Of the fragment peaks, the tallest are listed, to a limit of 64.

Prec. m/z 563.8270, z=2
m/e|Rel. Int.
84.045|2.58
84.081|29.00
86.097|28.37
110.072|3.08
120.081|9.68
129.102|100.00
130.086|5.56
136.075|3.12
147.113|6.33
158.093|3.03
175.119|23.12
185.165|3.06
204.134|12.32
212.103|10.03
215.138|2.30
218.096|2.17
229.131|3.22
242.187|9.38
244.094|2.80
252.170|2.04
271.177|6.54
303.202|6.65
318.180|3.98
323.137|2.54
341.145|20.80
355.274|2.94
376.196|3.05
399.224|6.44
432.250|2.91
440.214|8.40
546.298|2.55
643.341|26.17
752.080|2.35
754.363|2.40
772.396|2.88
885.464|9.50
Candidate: LKLEPNEVGK (confident)
Modifications: none
Precursor mass error: +0.1 ppm
Explained intensity: 76%
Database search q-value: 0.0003
Order taken from the database: L1-K2
Assignments: 129.10 y1-H2O+; 84.08 immonium K-NH3; 86.10 immonium L/I; 643.34 y6+; 341.15 internal EPN; 204.13 y2+; 885.46 y8+; 242.19 b2+; 440.21 internal PNEV; 303.20 y3+; 147.11 y1+; 130.09 y1-NH3+; 355.27 b3+; 432.25 y4+; 772.40 y7+; 84.05 immonium E-H2O; 546.30 y5+; 323.14 internal EPN-H2O; 754.36 y7-H2O+

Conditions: Taxon: Hyphomicrobium sp. MC8b. Recorded for this sample: strain: MC8b; material: cells; medium: mineral minimal medium; time: exponential phase; genome: PRJEB40967. Protease for the digest: trypsin. Note that the instrument was Q Exactive HF.